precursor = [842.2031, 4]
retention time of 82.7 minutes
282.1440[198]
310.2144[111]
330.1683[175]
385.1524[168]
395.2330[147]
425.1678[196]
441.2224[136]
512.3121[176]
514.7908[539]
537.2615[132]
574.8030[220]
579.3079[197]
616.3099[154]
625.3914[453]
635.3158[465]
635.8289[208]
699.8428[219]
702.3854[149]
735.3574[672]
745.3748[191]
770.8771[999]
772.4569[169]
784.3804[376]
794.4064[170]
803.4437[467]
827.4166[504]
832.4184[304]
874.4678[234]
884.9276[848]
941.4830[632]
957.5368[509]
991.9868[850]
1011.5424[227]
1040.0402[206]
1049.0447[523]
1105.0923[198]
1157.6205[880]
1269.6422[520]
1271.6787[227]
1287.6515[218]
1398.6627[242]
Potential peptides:
1. TPLTVLFGQAEILTLDLAAEGSNHATQASQIR (0.98)
Modifications: none
Elemental formula: C147H241N41O49
Monoisotopic mass: 3364.7627 Da
Precursor mass error: +6.1 ppm
Intensity explained: 70%
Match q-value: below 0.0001
Stretches of unproven order: T1-V5, G8-Q9, A10-E11, G21-N23, Q27-R32
Ion assignments:
- 770.8771: y15(2+)
- 1157.6205: b11
- 991.9868: y19(2+)
- 884.9276: y17(2+)
- 735.3574: y14(2+)
- 941.4830: y18(2+)
- 1269.6422: y12
- 957.5368: b9
- 827.4166: y16(2+)
- 803.4437: y7
- 635.3158: y12(2+)
- 625.3914: b6
- 1398.6627: y13
- 874.4678: y8
- 1011.5424: y9
- 699.8428: y13(2+)
- 1040.0402: y20-17(2+)
- 1105.0923: y21(2+)
- 512.3121: b5
- 330.1683: TLD internal
- 772.4569: b7
- 702.3854: y6
- 395.2330: b4-18

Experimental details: For digestion, trypsin was used. Run on Q Exactive HF, fragmented with HCD.